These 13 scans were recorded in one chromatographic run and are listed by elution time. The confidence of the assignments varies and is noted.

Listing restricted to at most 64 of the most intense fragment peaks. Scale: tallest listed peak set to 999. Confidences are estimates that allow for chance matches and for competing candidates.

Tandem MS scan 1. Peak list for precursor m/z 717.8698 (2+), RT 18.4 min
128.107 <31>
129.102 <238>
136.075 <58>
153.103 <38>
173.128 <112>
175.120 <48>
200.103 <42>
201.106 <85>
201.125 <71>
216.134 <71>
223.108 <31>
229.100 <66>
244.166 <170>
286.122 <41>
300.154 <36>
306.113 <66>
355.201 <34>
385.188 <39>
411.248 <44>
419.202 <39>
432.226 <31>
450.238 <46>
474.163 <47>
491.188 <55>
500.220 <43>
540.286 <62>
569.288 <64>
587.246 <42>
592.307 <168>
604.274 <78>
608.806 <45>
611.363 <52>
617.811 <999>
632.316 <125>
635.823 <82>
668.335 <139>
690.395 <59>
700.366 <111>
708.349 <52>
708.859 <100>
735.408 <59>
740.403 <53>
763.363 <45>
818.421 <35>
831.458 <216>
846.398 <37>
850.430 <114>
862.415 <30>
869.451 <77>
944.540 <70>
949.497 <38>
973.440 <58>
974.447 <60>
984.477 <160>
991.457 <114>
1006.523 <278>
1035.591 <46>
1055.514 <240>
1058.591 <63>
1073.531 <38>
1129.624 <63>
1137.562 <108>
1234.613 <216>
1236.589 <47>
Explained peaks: 617.811 y11++, 1006.523 y9+, 129.102 y1-H2O+, 1234.613 y11+, 244.166 y2+, 668.335 y12++, 850.430 y7+, 173.128 a2+, 1137.562 y10+, 708.859 precursor-H2O++, 201.106 internal PM-CO, 201.125 b2+, 229.100 internal PM, 569.288 y10++, 735.408 y6+, 136.075 imm Y, 608.806 y11-H2O++, 500.220 internal PMGVD, 286.122 internal PMG, 385.188 internal PMGV, 949.497 y8+, 355.201 y3-H2O+
Top hit: VTPMGVDYAKEPK
Match probability: 90%
Precursor mass error: +1.8 ppm
Cleavages seen: 8 of 12
Order not fixed by the main ion series: Y8-E11, P12-K13

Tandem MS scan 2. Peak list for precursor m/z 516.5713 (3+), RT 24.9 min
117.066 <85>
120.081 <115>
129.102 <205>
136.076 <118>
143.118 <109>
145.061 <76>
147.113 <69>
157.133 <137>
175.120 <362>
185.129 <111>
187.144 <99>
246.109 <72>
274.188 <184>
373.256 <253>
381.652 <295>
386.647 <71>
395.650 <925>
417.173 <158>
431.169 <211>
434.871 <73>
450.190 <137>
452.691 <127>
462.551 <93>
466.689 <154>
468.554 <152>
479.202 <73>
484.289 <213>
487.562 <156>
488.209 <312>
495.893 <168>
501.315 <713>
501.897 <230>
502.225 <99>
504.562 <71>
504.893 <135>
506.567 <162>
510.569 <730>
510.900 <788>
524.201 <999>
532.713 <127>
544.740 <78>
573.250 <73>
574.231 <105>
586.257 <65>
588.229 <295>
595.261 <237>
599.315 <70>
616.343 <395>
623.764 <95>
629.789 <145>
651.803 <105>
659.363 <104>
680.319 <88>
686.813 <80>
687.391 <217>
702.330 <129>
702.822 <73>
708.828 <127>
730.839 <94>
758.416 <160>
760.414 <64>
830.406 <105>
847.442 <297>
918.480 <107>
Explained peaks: 510.900 precursor-NH3+++, 510.569 precursor-H2O+++, 501.315 y4+, 616.343 y5+, 175.120 y1+, 373.256 y3+, 595.261 y10++, 484.289 y4-NH3+, 274.188 y2+, 758.416 y7+, 487.562 y13+++, 468.554 y12+++, 702.330 y12++, 136.076 imm Y, 651.803 y11++, 730.839 y13++, 117.066 a2+, 544.740 y9++, 145.061 b2+, 434.871 y11+++, 246.109 b3+, 599.315 y5-NH3+, 586.257 y10-H2O++
Top hit: SGTLTYEAADQVVR, carrying a calcium ion in place of two protons (+37.947 Da) at an undetermined site
Match probability: 90%
From protein: Succinate--CoA ligase [ADP-forming] subunit alpha (sucD, F0RCP9)

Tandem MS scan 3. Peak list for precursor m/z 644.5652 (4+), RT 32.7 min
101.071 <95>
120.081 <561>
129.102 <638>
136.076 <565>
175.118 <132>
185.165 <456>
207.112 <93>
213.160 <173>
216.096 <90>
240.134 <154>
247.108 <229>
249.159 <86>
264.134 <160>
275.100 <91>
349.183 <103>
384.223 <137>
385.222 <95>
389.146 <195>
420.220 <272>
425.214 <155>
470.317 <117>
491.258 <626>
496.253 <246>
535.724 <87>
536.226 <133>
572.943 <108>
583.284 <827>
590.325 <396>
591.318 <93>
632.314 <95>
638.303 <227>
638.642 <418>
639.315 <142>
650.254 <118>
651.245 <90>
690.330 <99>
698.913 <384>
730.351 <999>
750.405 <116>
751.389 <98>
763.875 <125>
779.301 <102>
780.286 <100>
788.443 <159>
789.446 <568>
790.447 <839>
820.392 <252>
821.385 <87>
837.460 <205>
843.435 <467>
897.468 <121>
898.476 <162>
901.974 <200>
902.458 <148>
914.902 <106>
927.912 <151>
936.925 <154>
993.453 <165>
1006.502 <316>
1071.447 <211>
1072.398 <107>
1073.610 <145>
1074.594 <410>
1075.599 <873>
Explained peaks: 491.258 y5+, 136.076 imm Y, 590.325 y6+, 420.220 y4+, 901.974 y18++, 993.453 b18++, 936.925 b17++, 927.912 b17-H2O++, 175.118 y1+, 349.183 y3+, 101.071 imm Q
Top hit: SNKEIYAQIIDDNAGTTLVAASSR and a calcium ion in place of two protons (+37.947 Da), position not fixed by the fragments
Match probability: 40%
Close rivals: other (60%)

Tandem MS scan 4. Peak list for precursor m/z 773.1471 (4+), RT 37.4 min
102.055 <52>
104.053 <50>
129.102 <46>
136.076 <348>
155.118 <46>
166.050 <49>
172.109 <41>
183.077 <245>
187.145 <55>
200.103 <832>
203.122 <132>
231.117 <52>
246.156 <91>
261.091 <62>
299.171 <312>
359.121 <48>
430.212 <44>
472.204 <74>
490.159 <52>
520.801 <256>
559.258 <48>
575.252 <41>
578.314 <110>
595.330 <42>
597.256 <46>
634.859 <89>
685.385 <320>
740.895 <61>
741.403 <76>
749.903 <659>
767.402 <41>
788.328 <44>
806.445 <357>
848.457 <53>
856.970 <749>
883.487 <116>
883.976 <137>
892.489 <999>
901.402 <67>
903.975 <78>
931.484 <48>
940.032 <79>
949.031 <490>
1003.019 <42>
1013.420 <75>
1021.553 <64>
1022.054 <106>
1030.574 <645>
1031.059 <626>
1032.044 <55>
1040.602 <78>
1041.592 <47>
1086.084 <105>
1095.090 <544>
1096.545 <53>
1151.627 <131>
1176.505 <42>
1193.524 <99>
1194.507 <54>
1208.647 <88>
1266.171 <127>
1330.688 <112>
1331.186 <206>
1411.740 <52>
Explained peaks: 892.489 y16++, 200.103 b2+, 856.970 y15++, 749.903 y13++, 1030.574 y18++, 1095.090 y19++, 949.031 y17++, 806.445 y14++, 136.076 imm Y, 685.385 y12++, 299.171 b3+, 520.801 y9++, 183.077 b2-NH3+, 1331.186 y23++ isotope, 883.976 y16-NH3++, 203.122 internal VM-CO, 1151.627 y20++, 1266.171 y22++, 883.487 y16-H2O++, 1330.688 y23++, 578.314 y10++, 1022.054 y18-NH3++, 1086.084 y19-H2O++, 1193.524 b10+, 246.156 y2+, 634.859 y11++, 1208.647 y21++, 940.032 y17-H2O++, 1040.602 y9+, 741.403 y13-NH3++, 1013.420 b9-NH3+, 472.204 internal EDNL, 901.402 b8+, 1021.553 y18-H2O++, 261.091 internal ME, 740.895 y13-H2O++, 848.457 y15-NH3++, 490.159 internal MEDN, 102.055 imm E, 231.117 internal VM, 104.053 imm M, 559.258 b5+, 359.121 internal EDN, 430.212 b4+, 788.328 b7+, 1176.505 b10-NH3+, 595.330 y16+++, 172.109 a2+
Top hit: AQVMEDNLEYLATLETIDNGKPIREAR
Match probability: 99%
Precursor mass error: +3.0 ppm
Cleavages seen: 18 of 26
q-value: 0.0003
From protein: Aldehyde Dehydrogenase (Celly_1449, F0RIE5)
Order not fixed by the main ion series: A1-Q2, N19-E25, A26-R27

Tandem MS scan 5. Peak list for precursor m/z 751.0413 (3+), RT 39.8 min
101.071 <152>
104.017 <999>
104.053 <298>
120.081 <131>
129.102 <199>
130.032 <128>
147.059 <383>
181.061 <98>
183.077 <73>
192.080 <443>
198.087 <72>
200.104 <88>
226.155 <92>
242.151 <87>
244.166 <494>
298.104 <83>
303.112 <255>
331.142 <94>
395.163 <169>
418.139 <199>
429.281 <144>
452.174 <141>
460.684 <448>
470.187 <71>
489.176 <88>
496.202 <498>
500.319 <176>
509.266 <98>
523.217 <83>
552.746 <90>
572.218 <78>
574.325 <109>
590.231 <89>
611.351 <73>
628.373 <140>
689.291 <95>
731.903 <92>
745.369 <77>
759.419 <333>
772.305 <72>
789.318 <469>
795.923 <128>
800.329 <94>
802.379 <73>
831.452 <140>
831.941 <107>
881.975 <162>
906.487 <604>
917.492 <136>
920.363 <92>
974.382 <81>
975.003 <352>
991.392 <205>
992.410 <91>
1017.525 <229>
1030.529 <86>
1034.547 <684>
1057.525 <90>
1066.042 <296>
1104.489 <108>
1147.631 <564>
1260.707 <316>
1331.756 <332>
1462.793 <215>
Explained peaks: 1034.547 y9+, 906.487 y8+, 1147.631 y10+, 244.166 y2+, 789.318 b7+, 147.059 a1+, 975.003 y18++, 759.419 y7+, 1331.756 y12+, 1260.707 y11+, 104.053 imm M, 303.112 b2+, 1017.525 y9-NH3+, 1462.793 y13+, 991.392 b9+, 129.102 y1-H2O+, 418.139 b3+, 500.319 y5+, 881.975 y16++, 101.071 imm Q, 429.281 y4+, 831.452 y15++, 628.373 y6+, 917.492 y17++, 120.081 imm F, 795.923 y14++, 574.325 y10++, 1104.489 b10+, 509.266 y9-NH3++, 331.142 internal AQM, 731.903 y13++, 920.363 b8+, 226.155 y2-H2O+, 590.231 b5+, 489.176 b4+, 200.104 internal AQ, 242.151 y5-NH3++, 1030.529 y19-NH3++, 974.382 b9-NH3+, 572.218 b5-H2O+, 745.369 precursor-NH3+++, 611.351 y6-NH3+, 772.305 b7-NH3+
Top hit: C[+71.0371]QDATAQMALLQFMQAGKPK
Match probability: 90%
From protein: Aconitate hydratase A (Celly_0466, F0R9H9)

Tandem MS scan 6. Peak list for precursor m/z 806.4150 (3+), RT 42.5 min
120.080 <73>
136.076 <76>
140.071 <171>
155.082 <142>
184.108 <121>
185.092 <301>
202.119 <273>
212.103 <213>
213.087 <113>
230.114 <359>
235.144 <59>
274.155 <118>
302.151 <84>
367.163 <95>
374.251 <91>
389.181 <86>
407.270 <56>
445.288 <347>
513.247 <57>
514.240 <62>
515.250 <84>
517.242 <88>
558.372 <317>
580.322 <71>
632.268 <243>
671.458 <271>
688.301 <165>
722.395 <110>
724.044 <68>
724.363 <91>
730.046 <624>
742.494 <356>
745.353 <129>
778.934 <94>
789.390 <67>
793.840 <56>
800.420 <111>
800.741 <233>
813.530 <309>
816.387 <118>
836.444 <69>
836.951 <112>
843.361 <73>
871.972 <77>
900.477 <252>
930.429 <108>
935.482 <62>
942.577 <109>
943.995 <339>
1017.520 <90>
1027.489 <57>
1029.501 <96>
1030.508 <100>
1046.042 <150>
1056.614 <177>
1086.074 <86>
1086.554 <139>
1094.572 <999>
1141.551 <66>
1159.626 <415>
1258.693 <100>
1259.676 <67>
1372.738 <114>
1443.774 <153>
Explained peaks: 1094.572 y22++, 730.046 y22+++, 1159.626 y11+, 230.114 b2+, 742.494 y7+, 445.288 y4+, 943.995 y19++, 558.372 y5+, 813.530 y8+, 202.119 a2+, 671.458 y6+, 900.477 y18++, 800.741 precursor-NH3+++, 212.103 b2-H2O+, 1056.614 y10+, 1443.774 y14+, 1046.042 y21++, 155.082 internal PG, 1372.738 y13+, 213.087 b2-NH3+, 836.951 y16++ isotope, 800.420 precursor-H2O+++, 722.395 y14++, 942.577 y9+, 1258.693 y12+, 367.163 b4-NH3+, 778.934 y15++, 374.251 y3+, 1017.520 y20++, 517.242 internal PGFSGA, 389.181 internal PGFS, 302.151 internal PGF, 871.972 y17++, 120.080 imm F, 843.361 b9-H2O+, 580.322 y11++, 836.444 y16++, 935.482 y19-NH3++, 1027.489 b11-H2O+, 513.247 b5-H2O+, 407.270 y8++
Top hit: QTPGFSGADIANVCNEAALIAARK
Match probability: 90%
From protein: ATP-dependent zinc metalloprotease FtsH (ftsH, F0RAL5)

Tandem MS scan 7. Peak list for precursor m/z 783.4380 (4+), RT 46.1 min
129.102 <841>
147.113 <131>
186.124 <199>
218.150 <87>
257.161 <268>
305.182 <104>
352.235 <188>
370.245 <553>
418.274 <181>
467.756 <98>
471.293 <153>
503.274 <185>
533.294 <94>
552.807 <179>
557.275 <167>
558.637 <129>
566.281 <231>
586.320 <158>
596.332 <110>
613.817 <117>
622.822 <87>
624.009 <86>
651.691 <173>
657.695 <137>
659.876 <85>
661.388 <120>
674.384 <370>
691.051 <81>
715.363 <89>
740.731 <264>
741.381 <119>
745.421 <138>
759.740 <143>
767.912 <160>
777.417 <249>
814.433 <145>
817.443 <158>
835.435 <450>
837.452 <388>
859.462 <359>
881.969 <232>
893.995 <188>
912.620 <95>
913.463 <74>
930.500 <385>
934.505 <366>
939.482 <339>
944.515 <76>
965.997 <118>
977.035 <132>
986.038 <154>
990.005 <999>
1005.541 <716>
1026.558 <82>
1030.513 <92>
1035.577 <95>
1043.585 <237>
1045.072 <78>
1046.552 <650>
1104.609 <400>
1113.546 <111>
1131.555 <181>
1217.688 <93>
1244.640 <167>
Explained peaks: 837.452 b17++, 930.500 y9+, 674.384 y6+, 859.462 y8+, 1043.585 y10+, 893.995 b18++, 986.038 b20-H2O++, 745.421 y7+, 558.637 b17+++, 596.332 b18+++, 1035.577 b21-H2O++, 1026.558 y10-NH3+, 944.515 b19++
Top hit: IGTIGHVDHGKTTLTAAITTVLANAGLSELR
Match probability: 90%
Precursor mass error: +2.6 ppm
Cleavages seen: 8 of 30
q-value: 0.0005
From protein: Elongation factor Tu (tuf, F0RA37)
Order not fixed by the main ion series: I1-A17, T20-V21, G26-R31

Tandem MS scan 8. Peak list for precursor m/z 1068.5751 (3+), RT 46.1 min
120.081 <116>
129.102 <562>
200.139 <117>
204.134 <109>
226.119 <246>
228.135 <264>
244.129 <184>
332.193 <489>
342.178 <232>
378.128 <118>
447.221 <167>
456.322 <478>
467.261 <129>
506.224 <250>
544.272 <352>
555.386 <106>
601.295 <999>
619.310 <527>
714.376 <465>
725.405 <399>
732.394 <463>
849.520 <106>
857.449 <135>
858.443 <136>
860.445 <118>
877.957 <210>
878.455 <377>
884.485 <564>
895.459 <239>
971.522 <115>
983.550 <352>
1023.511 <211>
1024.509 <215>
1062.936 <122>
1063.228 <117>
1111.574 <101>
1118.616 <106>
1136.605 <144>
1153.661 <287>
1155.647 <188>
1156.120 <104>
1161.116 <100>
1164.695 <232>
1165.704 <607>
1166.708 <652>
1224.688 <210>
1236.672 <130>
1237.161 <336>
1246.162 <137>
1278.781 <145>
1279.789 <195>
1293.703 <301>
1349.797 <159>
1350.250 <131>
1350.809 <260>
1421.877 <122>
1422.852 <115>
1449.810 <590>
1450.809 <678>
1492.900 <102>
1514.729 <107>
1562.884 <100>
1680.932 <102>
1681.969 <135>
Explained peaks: 601.295 y7+, 129.102 y1-H2O+, 332.193 y4+, 714.376 y8+, 544.272 y6+, 1237.161 b24-NH3++, 1293.703 y15+, 228.135 internal GGI, 1024.509 b19-NH3++, 447.221 y5+, 1236.672 b24-H2O++, 120.081 imm F, 204.134 y2+
Top hit: KHM(+15.99)GNKQLIDGLDFSLPPGGIVGVIGPN(+0.98)GAGK
Match probability: 75%
Close rivals: KH(+15.99)MGNKQLIDGLDFSLPPGGIVGVIGPN(+0.98)GAGK (10%); other (15%)
The fragments leave the site open.
From protein: Energy-dependent translational throttle protein EttA (ettA, A0A221JW31)

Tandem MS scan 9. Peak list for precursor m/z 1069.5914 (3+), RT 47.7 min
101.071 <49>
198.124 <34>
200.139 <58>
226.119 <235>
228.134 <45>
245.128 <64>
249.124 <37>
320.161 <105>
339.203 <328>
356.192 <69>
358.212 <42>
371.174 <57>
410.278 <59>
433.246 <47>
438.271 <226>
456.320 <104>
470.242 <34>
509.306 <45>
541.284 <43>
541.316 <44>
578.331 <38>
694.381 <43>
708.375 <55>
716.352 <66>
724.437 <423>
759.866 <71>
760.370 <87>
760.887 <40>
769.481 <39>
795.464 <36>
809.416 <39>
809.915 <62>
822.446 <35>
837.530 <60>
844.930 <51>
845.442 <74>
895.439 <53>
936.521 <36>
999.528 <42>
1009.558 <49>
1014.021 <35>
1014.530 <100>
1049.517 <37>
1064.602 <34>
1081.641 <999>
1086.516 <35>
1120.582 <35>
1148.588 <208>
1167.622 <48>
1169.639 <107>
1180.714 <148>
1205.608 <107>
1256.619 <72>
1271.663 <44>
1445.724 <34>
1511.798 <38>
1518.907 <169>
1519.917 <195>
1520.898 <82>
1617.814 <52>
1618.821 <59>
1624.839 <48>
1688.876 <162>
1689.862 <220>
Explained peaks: 1081.641 y10+, 724.437 y7+, 339.203 internal PQL, 226.119 internal PQ, 438.271 internal PQLV, 1148.588 b13+, 1519.917 y14+ isotope, 1518.907 y14+, 1688.876 b19+, 1180.714 y11+, 1205.608 b14+, 320.161 b3+, 456.320 y4+, 245.128 internal PF, 809.915 b18++ isotope, 837.530 y8+, 1618.821 b18+ isotope, 371.174 internal GPIC, 708.375 b16++, 895.439 b10+, 1617.814 b18+, 844.930 b19++, 101.071 imm Q, 433.246 b4+, 541.316 y10++, 358.212 internal PFL, 809.416 b18++, 578.331 internal PGNPVI, 1049.517 b12+, 249.124 b2+, 795.464 y15++, 1014.021 b22++, 198.124 internal PQ-CO, 1064.602 y10-NH3+
Top hit: TFAIPHGGGGPGVGPICVAPQLVPFLPGNPVIK
Match probability: 90%
From protein: Glycine dehydrogenase (decarboxylating) (gcvP, F0RED0)

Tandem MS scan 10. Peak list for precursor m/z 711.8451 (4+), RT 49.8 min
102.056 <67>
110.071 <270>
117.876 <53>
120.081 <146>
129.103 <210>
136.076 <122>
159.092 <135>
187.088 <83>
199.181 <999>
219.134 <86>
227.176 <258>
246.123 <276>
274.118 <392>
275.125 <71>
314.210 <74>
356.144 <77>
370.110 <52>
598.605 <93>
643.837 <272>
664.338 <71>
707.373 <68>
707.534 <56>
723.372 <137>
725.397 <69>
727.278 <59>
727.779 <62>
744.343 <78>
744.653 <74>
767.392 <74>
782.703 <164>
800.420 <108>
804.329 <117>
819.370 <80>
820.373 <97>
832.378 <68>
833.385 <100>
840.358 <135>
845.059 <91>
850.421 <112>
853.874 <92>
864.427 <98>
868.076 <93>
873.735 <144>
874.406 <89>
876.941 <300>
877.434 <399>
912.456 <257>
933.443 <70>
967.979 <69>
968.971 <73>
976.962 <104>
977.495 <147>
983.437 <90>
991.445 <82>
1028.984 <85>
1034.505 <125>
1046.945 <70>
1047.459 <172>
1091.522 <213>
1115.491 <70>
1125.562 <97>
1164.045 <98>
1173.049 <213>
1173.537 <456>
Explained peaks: 199.181 a2+, 274.118 internal SW, 876.941 y16++, 246.123 internal SW-CO, 110.071 imm H, 227.176 b2+, 912.456 y17++, 1091.522 y20++, 1173.049 y21++, 723.372 y13++, 159.092 imm W, 136.076 imm Y, 976.962 y18++, 1164.045 y21-H2O++, 874.406 b7-H2O+, 219.134 y2+, 991.445 y9+, 819.370 b21+++, 314.210 b3+, 967.979 y18-H2O++, 725.397 y7+, 707.373 y7-H2O+, 102.056 imm E
Top hit: IISWYDNEAGYSNKLVDLAQHVASL plus a calcium ion in place of two protons (+37.947 Da), site not determined
Match probability: 90%
From protein: Glyceraldehyde-3-phosphate dehydrogenase (Celly_2598, F0R9S0)

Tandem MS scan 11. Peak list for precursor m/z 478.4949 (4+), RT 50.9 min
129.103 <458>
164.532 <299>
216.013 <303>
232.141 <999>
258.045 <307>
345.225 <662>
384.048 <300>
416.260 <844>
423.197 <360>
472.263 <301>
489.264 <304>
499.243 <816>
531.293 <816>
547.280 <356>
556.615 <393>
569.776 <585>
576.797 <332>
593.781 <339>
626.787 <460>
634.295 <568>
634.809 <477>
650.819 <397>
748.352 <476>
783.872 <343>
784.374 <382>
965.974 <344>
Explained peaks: 232.141 y2+, 416.260 y4+, 531.293 y5+, 499.243 b5+, 345.225 y3+, 569.776 b10++, 634.295 b11++, 748.352 b13++, 784.374 b14++ isotope, 783.872 b14++, 593.781 y10++
Top hit: DKSPAIIFIDEIDAIGR and a calcium ion in place of two protons (+37.947 Da), position not fixed by the fragments
Match probability: 90%
From protein: ATP-dependent zinc metalloprotease FtsH (ftsH, F0RAL5)

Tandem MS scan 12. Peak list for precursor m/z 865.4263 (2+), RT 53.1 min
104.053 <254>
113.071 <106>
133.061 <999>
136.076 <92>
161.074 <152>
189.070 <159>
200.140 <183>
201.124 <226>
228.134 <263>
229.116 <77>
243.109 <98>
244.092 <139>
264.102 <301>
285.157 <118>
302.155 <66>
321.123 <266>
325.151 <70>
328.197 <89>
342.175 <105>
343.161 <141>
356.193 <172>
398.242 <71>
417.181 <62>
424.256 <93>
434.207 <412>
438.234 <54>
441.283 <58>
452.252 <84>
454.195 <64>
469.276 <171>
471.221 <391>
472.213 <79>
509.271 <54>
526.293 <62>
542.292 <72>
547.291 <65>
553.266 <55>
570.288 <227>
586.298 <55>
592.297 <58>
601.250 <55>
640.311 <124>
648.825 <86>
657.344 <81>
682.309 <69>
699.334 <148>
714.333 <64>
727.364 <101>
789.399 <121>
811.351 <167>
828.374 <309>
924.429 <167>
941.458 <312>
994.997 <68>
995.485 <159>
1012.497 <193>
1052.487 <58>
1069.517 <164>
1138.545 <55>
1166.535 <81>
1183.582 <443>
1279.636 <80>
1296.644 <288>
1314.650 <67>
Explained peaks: 133.061 y1+, 434.207 y4+, 471.221 b4+, 941.458 b8+, 828.374 b7+, 264.102 y2+, 1296.644 b12+, 321.123 y3+, 228.134 b2+, 104.053 imm M, 570.288 b5+, 201.124 internal EV-CO, 1012.497 b9+, 200.140 a2+, 356.193 internal IAGN, 924.429 b8-NH3+, 811.351 b7-NH3+, 1069.517 b10+, 189.070 internal GM, 161.074 internal GM-CO, 699.334 b6+, 343.161 internal NEV, 244.092 internal NE, 789.399 y8+, 285.157 internal GNI, 342.175 b3+, 243.109 internal AGN, 1166.535 b11-NH3+, 229.116 internal EV, 542.292 a5+, 398.242 internal GNII, 325.151 b3-NH3+, 682.309 b6-NH3+, 302.155 internal IGM, 547.291 y5+, 454.195 b4-NH3+, 417.181 y4-NH3+, 1052.487 b10-NH3+, 553.266 b5-NH3+
Top hit: NLNEVEEIAGNIIGMN
Match probability: 99%
Precursor mass error: +1.6 ppm
Cleavages seen: 14 of 15
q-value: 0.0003
From protein: Succinate--CoA ligase [ADP-forming] subunit beta (sucC, F0RFX9)
Order not fixed by the main ion series: N1-L2

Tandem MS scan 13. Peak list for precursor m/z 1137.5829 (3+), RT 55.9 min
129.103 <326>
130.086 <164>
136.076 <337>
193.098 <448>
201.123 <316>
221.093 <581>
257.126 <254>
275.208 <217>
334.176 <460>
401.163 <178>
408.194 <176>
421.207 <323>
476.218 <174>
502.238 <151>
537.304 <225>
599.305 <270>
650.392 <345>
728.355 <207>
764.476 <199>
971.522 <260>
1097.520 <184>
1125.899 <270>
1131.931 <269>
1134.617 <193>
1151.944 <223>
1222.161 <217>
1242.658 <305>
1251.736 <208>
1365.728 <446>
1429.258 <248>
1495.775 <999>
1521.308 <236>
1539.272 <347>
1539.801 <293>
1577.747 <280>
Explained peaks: 1495.775 y25++, 221.093 b2+, 334.176 b3+, 193.098 a2+, 1365.728 y23++, 1539.272 y26++, 650.392 y5+, 136.076 imm Y, 129.103 y1-H2O+, 421.207 b4+, 201.123 internal LS, 537.304 y4+, 275.208 y2+, 1134.617 y19++, 408.194 internal PYF, 476.218 internal SEKM, 130.086 y1-NH3+
Top hit: GYLSPYFVTDSEKMVAELEN(+0.98)PYILLFDKK
Match probability: 30%
Close rivals: GYLSPYFVTDSEKMVAELENPYILLFDKK with an M+1 precursor (20%); other (50%)
Either deamidation, or the instrument picked a heavier isotope.

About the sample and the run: Species in the dataset: Cellulophaga lytica and Pseudosulfitobacter pseudonitzschiae. Sample conditions: material: cells from agar colonies; medium: RMAR agar (1.2% agar). The protein sample was treated with trypsin for digestion. Data were collected with HCD fragmentation on Orbitrap Exploris 480.